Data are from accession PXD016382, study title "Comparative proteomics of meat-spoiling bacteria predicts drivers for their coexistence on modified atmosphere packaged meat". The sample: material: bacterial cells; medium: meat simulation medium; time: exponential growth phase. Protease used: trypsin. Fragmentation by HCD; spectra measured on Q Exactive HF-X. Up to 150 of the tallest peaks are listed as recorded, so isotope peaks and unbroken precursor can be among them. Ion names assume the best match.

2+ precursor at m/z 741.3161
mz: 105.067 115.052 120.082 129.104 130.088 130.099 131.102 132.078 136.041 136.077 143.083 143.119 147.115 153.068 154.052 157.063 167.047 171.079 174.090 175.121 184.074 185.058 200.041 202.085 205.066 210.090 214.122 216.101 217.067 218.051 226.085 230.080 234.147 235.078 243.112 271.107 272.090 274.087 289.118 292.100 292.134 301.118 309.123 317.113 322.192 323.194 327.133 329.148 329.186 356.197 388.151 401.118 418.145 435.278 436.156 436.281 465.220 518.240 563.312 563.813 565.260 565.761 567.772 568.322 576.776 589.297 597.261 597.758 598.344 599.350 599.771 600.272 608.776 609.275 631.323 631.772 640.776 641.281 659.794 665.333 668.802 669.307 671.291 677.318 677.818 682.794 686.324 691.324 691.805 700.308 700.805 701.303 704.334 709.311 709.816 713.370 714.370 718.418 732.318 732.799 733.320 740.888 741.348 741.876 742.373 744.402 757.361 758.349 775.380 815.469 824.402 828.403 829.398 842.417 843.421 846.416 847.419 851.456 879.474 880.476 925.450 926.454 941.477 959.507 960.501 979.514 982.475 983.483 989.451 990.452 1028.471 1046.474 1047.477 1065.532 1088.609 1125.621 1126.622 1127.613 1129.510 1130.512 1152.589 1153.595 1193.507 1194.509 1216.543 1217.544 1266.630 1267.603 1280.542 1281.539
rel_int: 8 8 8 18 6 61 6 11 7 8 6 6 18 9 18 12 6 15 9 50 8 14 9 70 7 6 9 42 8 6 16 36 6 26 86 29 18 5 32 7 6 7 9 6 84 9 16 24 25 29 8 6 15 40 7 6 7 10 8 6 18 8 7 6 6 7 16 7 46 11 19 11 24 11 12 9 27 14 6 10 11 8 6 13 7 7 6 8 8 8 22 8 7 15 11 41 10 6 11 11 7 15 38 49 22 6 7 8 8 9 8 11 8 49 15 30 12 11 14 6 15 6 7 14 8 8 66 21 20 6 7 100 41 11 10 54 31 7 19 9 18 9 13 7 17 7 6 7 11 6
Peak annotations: y1 +R = 175.121, y2 +F = 322.192, y3 +I = 435.278, y4 +Y = 598.344, y5 +D = 713.370, y6 +E = 842.417, y7 +M[+15.9949] = 989.451, y8 +G = 1046.474, y9 +M[+15.9949] = 1193.507, y9²⁺ = 597.261, y10 +S = 1280.542, y10²⁺ = 640.776, b2 +SN = 202.085, b3 +S = 289.118, b4 +M[+15.9949] = 436.156, y6-H2O = 824.402, y7-CH4SO = 925.450, y8-CH4SO = 982.475, y8-H2O = 1028.471, y9-CH4SO = 1129.510, y9-CH4SO²⁺ = 565.260, y10-CH4SO = 1216.543, y10-CH4SO²⁺ = 608.776, y10-H2O²⁺ = 631.772, b2-H2O = 184.074, b2-NH3 = 185.058, b3-H2O = 271.107, b3-NH3 = 272.090, b4-H2O = 418.145, a2 = 174.090, prec-CH4SO²⁺ = 709.311, prec-NH3²⁺ = 732.799, int(SM[+15.9949]G-H2O) = 274.087, int(SM[+15.9949]G) = 292.100, immonium F = 120.082, immonium Y = 136.077, y2 isotope = 323.194, y3 isotope = 436.281, y9-CH4SO²⁺ isotope = 565.761, y9²⁺ isotope = 597.758, y4 isotope = 599.350, y10-CH4SO²⁺ isotope = 609.275, y10²⁺ isotope = 641.281, prec-CH4SO²⁺ isotope = 709.816, y5 isotope = 714.370, y6 isotope = 843.421, y7-CH4SO isotope = 926.454, y8-CH4SO isotope = 983.483, y7 isotope = 990.452, y8 isotope = 1047.477, y9-CH4SO isotope = 1130.512, y9 isotope = 1194.509, y10-CH4SO isotope = 1217.544, y10 isotope = 1281.539
Peptide matches:
#1 SNSM[+15.9949]GM[+15.9949]EDYIFR, probability 99%
Chemical formula: C61H92N16O23S2; Precursor mass error: +14.4 ppm; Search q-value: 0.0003; Precursor neutral mass: 1480.618 Da; Residues whose order the peaks leave open: S1-N2